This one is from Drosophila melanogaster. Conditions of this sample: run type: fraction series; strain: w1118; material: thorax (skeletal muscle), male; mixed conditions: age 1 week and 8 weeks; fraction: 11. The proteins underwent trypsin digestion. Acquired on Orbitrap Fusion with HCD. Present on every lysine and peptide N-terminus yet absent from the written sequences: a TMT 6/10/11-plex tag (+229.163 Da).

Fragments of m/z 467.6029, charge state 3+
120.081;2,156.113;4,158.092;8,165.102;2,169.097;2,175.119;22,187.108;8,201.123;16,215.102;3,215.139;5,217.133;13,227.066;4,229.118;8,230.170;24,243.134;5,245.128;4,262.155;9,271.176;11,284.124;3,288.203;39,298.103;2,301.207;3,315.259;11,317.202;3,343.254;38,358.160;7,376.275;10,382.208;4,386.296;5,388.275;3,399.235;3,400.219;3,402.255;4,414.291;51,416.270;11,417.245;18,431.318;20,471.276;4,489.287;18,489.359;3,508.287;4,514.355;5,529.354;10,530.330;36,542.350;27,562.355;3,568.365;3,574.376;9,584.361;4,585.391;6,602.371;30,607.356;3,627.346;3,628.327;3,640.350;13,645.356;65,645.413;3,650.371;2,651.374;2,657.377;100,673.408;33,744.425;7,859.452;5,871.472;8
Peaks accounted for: 175.12 = y1 +R; 288.20 = y2 +L; 417.25 = y3 +E; 530.33 = y4 +L; 645.36 = y5 +D; 744.43 = y6 +V; 859.45 = y7 +D; 343.25 = b1 +L; 414.29 = b2 +A; 542.35 = b3 +Q; 657.38 = b4 +D; 871.47 = b6 +VD; 158.09 = y1-NH3; 271.18 = y2-NH3; 399.24 = y3-H2O; 400.22 = y3-NH3; 627.35 = y5-H2O; 628.33 = y5-NH3; 640.35 = b4-NH3; 315.26 = a1; 386.30 = a2; 514.36 = a3; 187.11 = int. DV-CO; 201.12 = int. DL-CO; 215.10 = int. DV; 215.14 = int. LE-CO; 229.12 = int. DL; 243.13 = int. LE; 358.16 = int. DLE; 230.17 = tag ion
Candidates:
  LAQDVDLELR - 99%
Chemical formula: C58[13C]4H106N15[15N]O20
Calculated monoisotopic mass: 1399.7874 Da
Cleavages seen: 9 of 9
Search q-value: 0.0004
Neutral mass: 1399.787 Da